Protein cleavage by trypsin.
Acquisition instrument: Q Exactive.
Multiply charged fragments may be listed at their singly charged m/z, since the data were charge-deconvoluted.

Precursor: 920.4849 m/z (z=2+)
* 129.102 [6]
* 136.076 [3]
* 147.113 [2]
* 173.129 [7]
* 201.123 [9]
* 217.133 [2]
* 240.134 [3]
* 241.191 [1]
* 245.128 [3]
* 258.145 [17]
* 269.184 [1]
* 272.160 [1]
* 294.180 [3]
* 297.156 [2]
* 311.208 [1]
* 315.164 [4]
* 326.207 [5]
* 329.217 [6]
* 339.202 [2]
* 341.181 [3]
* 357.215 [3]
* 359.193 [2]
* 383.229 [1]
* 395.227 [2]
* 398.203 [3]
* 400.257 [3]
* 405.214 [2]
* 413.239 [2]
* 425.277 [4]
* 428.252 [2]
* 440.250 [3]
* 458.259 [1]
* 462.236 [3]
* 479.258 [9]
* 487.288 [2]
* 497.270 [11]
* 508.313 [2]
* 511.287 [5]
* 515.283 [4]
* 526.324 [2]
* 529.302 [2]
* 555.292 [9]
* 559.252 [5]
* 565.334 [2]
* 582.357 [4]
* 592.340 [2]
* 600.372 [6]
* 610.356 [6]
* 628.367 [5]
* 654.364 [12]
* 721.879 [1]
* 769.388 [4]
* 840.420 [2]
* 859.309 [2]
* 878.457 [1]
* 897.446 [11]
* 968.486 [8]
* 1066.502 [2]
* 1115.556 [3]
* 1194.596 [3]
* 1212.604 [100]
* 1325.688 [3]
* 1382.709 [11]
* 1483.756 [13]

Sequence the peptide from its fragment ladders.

Precursor at m/z 920.4849 and 2+, hence neutral mass 1838.955 Da.

Reading the y ions from the C-terminus, with water plus a proton (19.018) as the start:
y1 147.113: +128.095 = K
y2 294.180: +147.067 = F
y(n) 555.292: +261.112 = a gap that could be F + N
y(n) 654.364: +99.072 = V
y(n) 769.388: +115.024 = D
y(n) 840.420: +71.032 = A
y(n) 897.446: +57.026 = G
y(n) 968.486: +71.040 = A
y(n) 1115.556: +147.070 = F
y(n) 1212.604: +97.048 = P
y(n) 1325.688: +113.084 = L/I
y(n) 1382.709: +57.021 = G
y(n) 1483.756: +101.047 = T
Remaining mass between the last y ion and MH+: 356.21 = unidentified residues

b ladder (N-terminus first), start = proton (1.007):
b2 201.123: +200.116 = a gap that could be L/I + S, or T + V
b3 258.145: +57.022 = G
b4 357.215: +99.070 = V
b5 458.259: +101.044 = T
b6 515.283: +57.024 = G
b7 628.367: +113.084 = L/I

The steps fix (200.116 Da)GVTGLPFAGADV(261.112 Da)FK, where a mass stands for residues that they leave open. Leu and Ile weigh the same, so both are written L.

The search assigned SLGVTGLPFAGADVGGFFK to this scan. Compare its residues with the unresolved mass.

200.116 = SL (calculated 200.116)
261.112 = GGF (calculated 261.111)
Its calculated mass is 1838.957 Da, and the precursor gives 1838.955.

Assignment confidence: 0.99
Matched peaks: [(129.102, "y1-H2O"), (147.113, "y1"), (173.129, "a2"), (201.123, "b2"), (217.133, "internal PF-CO"), (240.134, "b3-H2O"), (245.128, "internal PF"), (258.145, "b3"), (272.160, "internal TGL"), (294.180, "y2"), (315.164, "internal GVTG"), (329.217, "a4"), (339.202, "b4-H2O"), (357.215, "b4"), (440.250, "b5-H2O"), (458.259, "b5"), (487.288, "a6"), (497.270, "b6-H2O"), (515.283, "b6"), (555.292, "y5"), (559.252, "internal PFAGAD"), (600.372, "a7"), (610.356, "b7-H2O"), (628.367, "b7"), (654.364, "y6"), (769.388, "y7"), (840.420, "y8"), (897.446, "y9"), (968.486, "y10"), (1115.556, "y11"), (1194.596, "y12-H2O"), (1212.604, "y12"), (1325.688, "y13"), (1382.709, "y14"), (1483.756, "y15")]